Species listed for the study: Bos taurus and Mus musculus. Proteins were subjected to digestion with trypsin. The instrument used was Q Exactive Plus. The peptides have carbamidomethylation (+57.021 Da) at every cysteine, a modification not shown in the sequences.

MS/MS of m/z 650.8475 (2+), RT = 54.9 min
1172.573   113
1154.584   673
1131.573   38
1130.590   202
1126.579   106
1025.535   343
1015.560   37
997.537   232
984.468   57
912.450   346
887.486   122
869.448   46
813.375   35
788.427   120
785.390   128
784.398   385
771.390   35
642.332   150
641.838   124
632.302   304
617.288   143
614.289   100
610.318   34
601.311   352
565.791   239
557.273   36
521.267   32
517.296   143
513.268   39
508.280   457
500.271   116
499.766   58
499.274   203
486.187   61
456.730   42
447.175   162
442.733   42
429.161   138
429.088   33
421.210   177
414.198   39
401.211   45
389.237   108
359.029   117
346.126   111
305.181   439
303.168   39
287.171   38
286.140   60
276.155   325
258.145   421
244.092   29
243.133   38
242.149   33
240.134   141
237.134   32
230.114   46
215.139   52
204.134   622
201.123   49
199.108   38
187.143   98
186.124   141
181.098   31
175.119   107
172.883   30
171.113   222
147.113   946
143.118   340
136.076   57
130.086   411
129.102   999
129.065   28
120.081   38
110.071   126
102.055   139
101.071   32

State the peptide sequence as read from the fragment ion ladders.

The precursor ion (m/z 650.8475, charge 2+) has a neutral mass of 1299.680 Da.

Starting from water plus a proton (19.018), the y series reads from the C-terminus:
y1 147.113: +128.095 = K
y2 276.155: +129.042 = E
y3 389.237: +113.082 = L/I
y4 517.296: +128.059 = Q
y6 788.427: +271.131 = a gap that fits D + R (order open)
y7 887.486: +99.059 = V
y8 1015.560: +128.074 = Q
y9 1130.590: +115.030 = D
Step from the last y ion to MH+: 170.10 = a gap that fits A + V, or G + L/I (order open)

b ladder, read from the N-terminal end, beginning with a proton (1.007):
b2 171.113: +170.106 = a gap that fits A + V, or G + L/I (order open)
b3 286.140: +115.027 = D
b4 414.198: +128.058 = Q
b5 513.268: +99.070 = V
b7 784.398: +271.130 = a gap that fits D + R (order open)
b8 912.450: +128.052 = Q
b9 1025.535: +113.085 = L/I
b10 1154.584: +129.049 = E
Gap from the last b ion to MH+ - H2O: 128.09 = K

Reading, N- to C-terminus: (170.106 Da)DQV(271.130 Da)QLEK (unresolved stretches are given as masses). L stands for leucine or isoleucine, which have the same mass.

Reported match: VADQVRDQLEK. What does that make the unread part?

VA accounts for the 170.106 gap (calc. 170.106).
RD accounts for the 271.130 gap (calc. 271.128).
Peptide mass: 1299.678 Da (calculated).

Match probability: 0.99
Peak labels:
y(1) +K 147.113
y(2) +E 276.155
y(3) +L 389.237
y(4) +Q 517.296
y(6) +RD 788.427
y(7) +V 887.486
y(8) +Q 1015.560
y(8) 2+ 508.280
y(9) +D 1130.590
y(9) 2+ 565.791
y(10) 2+ +A 601.311
b(2) +VA 171.113
b(3) +D 286.140
b(4) +Q 414.198
b(5) +V 513.268
b(7) +RD 784.398
b(8) +Q 912.450
b(8) 2+ 456.730
b(9) +L 1025.535
b(10) +E 1154.584
y(1)-H2O 129.102
y(1)-NH3 130.086
y(4)-NH3 500.271
y(6)-NH3 771.390
y(8)-H2O 997.537
y(8)-H2O 2+ 499.274
y(8)-NH3 2+ 499.766
y(9)-NH3 2+ 557.273
a(2) 143.118
a(3) 258.145
a(10) 1126.579
precursor-H2O 2+ 641.838
precursor-NH3 2+ 642.332
internal-LE-CO 215.139
internal-QL 242.149
internal-LE 243.133
internal-DQ 244.092
imm(Q) 101.071
imm(E) 102.055